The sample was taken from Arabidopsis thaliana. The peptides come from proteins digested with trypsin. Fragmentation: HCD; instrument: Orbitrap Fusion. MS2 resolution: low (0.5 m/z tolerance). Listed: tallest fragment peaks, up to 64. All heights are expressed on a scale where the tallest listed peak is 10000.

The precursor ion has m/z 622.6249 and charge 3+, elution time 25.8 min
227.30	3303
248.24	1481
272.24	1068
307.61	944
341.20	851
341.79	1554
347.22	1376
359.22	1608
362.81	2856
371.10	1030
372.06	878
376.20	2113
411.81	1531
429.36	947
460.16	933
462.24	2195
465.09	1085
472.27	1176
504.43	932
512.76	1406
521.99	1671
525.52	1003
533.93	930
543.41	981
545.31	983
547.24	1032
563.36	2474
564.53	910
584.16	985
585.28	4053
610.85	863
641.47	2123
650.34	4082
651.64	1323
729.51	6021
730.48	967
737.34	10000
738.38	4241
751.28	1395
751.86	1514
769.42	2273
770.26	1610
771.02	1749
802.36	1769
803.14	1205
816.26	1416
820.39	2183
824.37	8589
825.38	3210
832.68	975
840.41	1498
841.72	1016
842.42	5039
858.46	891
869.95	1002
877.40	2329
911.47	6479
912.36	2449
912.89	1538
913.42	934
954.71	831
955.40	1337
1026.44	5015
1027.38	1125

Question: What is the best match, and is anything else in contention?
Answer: LLKDDPSADSSSSTDAEK
Reliability: secure, 99%
Competing matches: none close

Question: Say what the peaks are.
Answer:
| m/z | ion |
|---|---|
| 347.22 | y3 |
| 462.24 | y4 |
| 563.36 | y5 |
| 650.34 | y6 |
| 737.34 | y7 |
| 824.37 | y8 |
| 911.47 | y9 |
| 1026.44 | y10 |
| 641.47 | y13 2+ |
| 820.39 | y16 2+ |
| 227.30 | b2 |
| 341.79 | b6 2+ |
| 769.42 | b7 |
| 840.41 | b8 |
| 955.40 | b9 |
| 521.99 | b10 2+ |
| 545.31 | y5-H2O |
| 585.28 | b5 or y17 3+ |
| 564.53 | y5 M+1 |
| 738.38 | y7 M+1 |
| 825.38 | y8 M+1 |
| 912.36 | y9 M+1 |
| 1027.38 | y10 M+1 |

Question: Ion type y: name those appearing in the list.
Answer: y3, y4, y5, y6, y7, y8, y9, y10, y13 and y16.

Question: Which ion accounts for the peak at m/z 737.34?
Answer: The peak at m/z 737.34 comes from y7, that is, the last 7 residues (SSTDAEK), charge 1+.

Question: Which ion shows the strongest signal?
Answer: mz=737.34; ion=y7; description=the last 7 residues (SSTDAEK), charge 1+

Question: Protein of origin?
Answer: Lon protease homolog 1, mitochondrial (LON1, P93655), residues 144 to 161 (other genes whose proteins hold it: 4).